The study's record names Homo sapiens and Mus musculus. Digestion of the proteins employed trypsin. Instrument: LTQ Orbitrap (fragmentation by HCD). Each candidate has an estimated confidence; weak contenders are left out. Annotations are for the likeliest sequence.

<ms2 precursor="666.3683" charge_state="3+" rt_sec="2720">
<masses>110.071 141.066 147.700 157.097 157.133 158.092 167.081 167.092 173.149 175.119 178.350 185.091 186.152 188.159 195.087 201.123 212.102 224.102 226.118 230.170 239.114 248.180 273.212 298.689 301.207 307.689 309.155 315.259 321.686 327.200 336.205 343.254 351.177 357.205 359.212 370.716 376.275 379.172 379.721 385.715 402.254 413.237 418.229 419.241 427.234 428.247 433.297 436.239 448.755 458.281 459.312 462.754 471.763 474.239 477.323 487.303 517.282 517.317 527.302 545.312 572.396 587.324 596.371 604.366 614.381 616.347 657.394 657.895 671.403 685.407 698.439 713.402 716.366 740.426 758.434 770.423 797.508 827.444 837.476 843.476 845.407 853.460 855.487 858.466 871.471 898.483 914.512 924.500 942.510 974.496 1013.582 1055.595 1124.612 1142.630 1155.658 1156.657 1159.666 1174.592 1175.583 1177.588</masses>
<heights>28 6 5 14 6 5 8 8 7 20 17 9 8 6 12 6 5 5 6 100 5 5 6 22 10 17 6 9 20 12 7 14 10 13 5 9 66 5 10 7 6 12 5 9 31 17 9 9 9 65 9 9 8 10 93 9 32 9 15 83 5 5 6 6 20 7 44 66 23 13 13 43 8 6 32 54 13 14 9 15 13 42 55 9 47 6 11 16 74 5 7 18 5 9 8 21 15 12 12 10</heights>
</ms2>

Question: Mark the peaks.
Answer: y1 +K[TMT6plex] (376.275), y2 +T (477.323), y3 +H (614.381), y4 +G (671.403), y4^2 (336.205), y5 +S (758.434), y5^2 (379.721), y6 +P (855.487), y6^2 (428.247), y7^2 +S (471.763), b1 +[TMT6plex]-L (343.254), b2 +D (458.281), b3 +S (545.312), b5 +PA (713.402), b6 +G (770.423), b7 +T (871.471), b8 +A (942.510), b9 +L (1055.595), b10 +S (1142.630), y2-H2O (459.312), y3-H2O (596.371), y3-H2O^2 (298.689), y4-H2O^2 (327.200), y5-H2O (740.426), y5-H2O^2 (370.716), y6-H2O (837.476), y6-H2O^2 (419.241), y7-H2O^2 (462.754), b3-H2O (527.302), b7-H2O (853.460), b8-H2O (924.500), b10-H2O (1124.612), a1 (315.259), a3 (517.317), a5 (685.407), a7 (843.476), a8 (914.512), internal SP-CO (157.097), internal SP-H2O (167.081), internal GH-CO (167.092), internal SP (185.091), internal GH (195.087), internal LS (201.123), internal PAG (226.118), internal HT (239.114), internal PSGH (379.172), immonium H (110.071), cleaved tag (230.170)

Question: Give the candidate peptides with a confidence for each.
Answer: [TMT6plex]-LDSPAGTALSPSGHTK[TMT6plex], 90%
Probably mixed in: [TMT6plex]-EDLEELQAR (2+), giving y1 (175.119), b2 (474.239), b3 (587.324), b4 (716.366), b5 (845.407), y7 (858.466)